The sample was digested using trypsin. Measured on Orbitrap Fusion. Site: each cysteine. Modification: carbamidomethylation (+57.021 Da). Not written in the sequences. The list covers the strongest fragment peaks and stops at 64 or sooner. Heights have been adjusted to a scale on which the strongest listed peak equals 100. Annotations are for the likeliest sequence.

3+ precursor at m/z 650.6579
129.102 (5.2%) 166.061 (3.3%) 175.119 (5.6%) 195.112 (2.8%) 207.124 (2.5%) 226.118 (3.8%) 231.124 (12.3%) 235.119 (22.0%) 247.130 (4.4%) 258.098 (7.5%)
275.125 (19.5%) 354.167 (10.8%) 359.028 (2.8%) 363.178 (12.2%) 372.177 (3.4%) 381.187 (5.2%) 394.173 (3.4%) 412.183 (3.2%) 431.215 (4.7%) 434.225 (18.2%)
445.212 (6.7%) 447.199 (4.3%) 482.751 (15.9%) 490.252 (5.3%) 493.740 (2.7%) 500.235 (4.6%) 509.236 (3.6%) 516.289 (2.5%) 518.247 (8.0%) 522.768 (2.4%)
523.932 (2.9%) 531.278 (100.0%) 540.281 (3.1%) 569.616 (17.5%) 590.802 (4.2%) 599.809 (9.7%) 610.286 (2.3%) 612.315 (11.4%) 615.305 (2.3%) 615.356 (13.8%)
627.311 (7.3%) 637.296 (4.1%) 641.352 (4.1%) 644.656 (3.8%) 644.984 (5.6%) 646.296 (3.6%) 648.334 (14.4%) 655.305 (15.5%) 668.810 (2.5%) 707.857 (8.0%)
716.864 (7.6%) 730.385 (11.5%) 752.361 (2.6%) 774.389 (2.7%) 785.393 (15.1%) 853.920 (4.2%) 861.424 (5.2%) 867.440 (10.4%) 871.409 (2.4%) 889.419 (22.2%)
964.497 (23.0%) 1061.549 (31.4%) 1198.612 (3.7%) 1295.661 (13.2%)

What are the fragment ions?
y1 +R (175.119), y5 (516.289), y6 +V (615.356), y7 +D (730.385), y8 +H (867.440), y8++ (434.225), y9 +P (964.497), y9++ (482.751), y10 +P (1061.549), y10++ (531.278), y11 +H (1198.612), y11++ (599.809), y12 +P (1295.661), y12++ (648.334), y13++ +H (716.864), y14++ +H (785.393), y14+++ (523.932), y15++ +H (853.920), y15+++ (569.616), y16+++ +K (612.315), b3 +DKH (381.187), b4 +H (518.247), b5 +H (655.305), b6 +P (752.361), b7 +H (889.419), b7++ (445.212), b8++ +P (493.740), y10-NH3++ (522.768), y11-H2O++ (590.802), y13-H2O++ (707.857), b2-H2O (226.118), b3-H2O (363.178), b4-H2O (500.235), b5-H2O (637.296), b7-H2O (871.409), a4 (490.252), a5 (627.311), a7 (861.424), prec-H2O+++ (644.656), prec-NH3+++ (644.984), int(PP) (195.112), int(HP-CO) (207.124), int(HP) (235.119), int(HH-CO) (247.130), int(HH) (275.125), int(HHP) (372.177), int(HHH) (412.183), int(PPHD) (447.199), int(HHHP) (509.236), int(KHHH) (540.281)

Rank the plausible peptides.
DKHHHPHPPHDVNGVAR (very high, 99%)